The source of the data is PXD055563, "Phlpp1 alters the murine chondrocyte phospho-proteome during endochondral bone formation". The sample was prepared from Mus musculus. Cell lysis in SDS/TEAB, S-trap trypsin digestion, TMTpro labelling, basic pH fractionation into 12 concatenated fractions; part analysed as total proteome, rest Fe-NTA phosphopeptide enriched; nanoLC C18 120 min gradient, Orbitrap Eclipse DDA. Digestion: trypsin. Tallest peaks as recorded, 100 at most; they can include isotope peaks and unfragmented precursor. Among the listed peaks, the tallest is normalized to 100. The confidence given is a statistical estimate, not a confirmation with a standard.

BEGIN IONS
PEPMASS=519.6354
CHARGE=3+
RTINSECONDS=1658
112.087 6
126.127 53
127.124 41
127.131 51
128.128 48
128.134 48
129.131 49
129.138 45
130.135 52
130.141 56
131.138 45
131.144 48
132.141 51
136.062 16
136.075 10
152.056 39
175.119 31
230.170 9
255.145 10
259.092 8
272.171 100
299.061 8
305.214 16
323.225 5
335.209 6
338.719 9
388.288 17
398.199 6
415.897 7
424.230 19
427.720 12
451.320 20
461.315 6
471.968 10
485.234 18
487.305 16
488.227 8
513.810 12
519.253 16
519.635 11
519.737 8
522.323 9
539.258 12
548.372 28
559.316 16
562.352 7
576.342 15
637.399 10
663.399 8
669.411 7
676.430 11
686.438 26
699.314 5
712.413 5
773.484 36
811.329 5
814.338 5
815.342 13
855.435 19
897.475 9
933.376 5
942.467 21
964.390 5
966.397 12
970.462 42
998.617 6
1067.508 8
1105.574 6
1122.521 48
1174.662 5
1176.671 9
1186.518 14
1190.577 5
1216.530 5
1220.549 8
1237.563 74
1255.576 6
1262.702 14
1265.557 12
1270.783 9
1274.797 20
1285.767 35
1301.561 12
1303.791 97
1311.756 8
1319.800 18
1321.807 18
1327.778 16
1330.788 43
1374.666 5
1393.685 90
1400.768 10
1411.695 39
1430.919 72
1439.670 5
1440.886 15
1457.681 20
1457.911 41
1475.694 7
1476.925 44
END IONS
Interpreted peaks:
y1: 451.32
y3: 676.43
y3 2+: 338.72
y4: 773.48
b1: 461.32
y2-NH3: 562.35
b3-H3PO4: 686.44
parent 3+: 519.64
imm R-NH3: 112.09
intact tag: 305.21
tag reporter: 126.13
tag reporter: 127.12
tag reporter: 127.13
tag reporter: 128.13
tag reporter: 128.13
tag reporter: 129.13
tag reporter: 129.14
tag reporter: 130.14
tag reporter: 130.14
tag reporter: 131.14
tag reporter: 131.14
tag reporter: 132.14
Match: (+304.21)-RRS(+79.97)PPQK(+304.21), 90%
Modifications: a TMTpro tag on the N-terminus, phosphorylation on S3 and a TMTpro tag on K7; Elemental formula: C52[13C]14H116N17[15N]4O19P; Theoretical neutral mass: 1555.8845 Da; Backbone bonds with an ion: 4 of 6; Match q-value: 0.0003; Protein's organism: Mus musculus; Order taken from the database: R2-S3, P5-Q6